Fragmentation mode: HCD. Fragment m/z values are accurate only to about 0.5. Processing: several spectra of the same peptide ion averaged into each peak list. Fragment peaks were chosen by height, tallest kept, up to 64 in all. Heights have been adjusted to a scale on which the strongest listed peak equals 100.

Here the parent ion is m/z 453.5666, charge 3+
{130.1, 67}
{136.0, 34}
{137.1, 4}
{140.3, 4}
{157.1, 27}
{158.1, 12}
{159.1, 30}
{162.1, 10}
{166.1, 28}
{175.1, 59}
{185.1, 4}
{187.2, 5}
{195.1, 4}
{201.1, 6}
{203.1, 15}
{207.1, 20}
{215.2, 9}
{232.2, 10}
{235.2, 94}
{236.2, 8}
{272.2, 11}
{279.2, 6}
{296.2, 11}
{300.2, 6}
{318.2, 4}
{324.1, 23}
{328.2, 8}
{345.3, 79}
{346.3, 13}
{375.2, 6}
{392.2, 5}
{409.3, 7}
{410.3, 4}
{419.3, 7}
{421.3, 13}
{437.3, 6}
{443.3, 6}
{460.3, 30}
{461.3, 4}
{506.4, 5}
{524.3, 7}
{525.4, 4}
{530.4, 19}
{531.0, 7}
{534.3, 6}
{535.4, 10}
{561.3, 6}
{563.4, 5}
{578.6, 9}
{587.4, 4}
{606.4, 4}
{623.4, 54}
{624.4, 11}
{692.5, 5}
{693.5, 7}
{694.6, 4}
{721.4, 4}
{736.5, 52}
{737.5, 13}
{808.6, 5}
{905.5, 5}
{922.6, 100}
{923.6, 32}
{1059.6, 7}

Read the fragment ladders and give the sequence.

Precursor at m/z 453.5666 and 3+, hence neutral mass 1357.678 Da.

y series read C-terminus first; origin at water plus a proton (19.018):
y1 175.1: +156.1 = R
y2 232.2: +57.1 = G
y3 345.3: +113.1 = L/I
y4 460.3: +115.0 = D
y5 623.4: +163.1 = Y
y7 922.6: +299.2 = possibly L/I + W
y8 1059.6: +137.0 = H
From the final y ion to the full peptide (MH+): 299.1 = possibly L/I + W

b-ion ladder, read starting at the N-terminus, from a single proton (1.007):
b2 203.1: +202.1 = possibly A + M, or C + V, or D + S, or T + T
b3 300.2: +97.1 = P
b4 437.3: +137.1 = H

What the steps support is <gap 202.1>PH<gap 299.2>YDLGR; they leave the rest open. L = Leu or Ile.

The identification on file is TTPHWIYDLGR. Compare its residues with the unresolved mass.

TT weighs 202.095, for the gap of 202.1.
WI weighs 299.163, for the gap of 299.2.
Total: 1357.678 Da calculated, 1357.678 Da from the precursor.

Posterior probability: 0.99
Fragment annotation: 175.1 [y1] | 232.2 [y2] | 345.3 [y3] | 460.3 [y4] | 623.4 [y5] | 922.6 [y7] | 1059.6 [y8] | 530.4 [y8++] | 203.1 [b2] | 300.2 [b3] | 437.3 [b4] | 157.1 [y1-H2O] | 215.2 [y2-NH3] | 328.2 [y3-NH3] | 443.3 [y4-NH3] | 606.4 [y5-NH3] | 905.5 [y7-NH3] | 185.1 [b2-H2O] | 419.3 [b4-H2O] | 272.2 [a3] | 409.3 [a4] | 736.5 [y6 or b6] | 136.0 [imm. Y] | 159.1 [imm. W] | 461.3 [y4 M+1] | 624.4 [y5 M+1] | 923.6 [y7 M+1]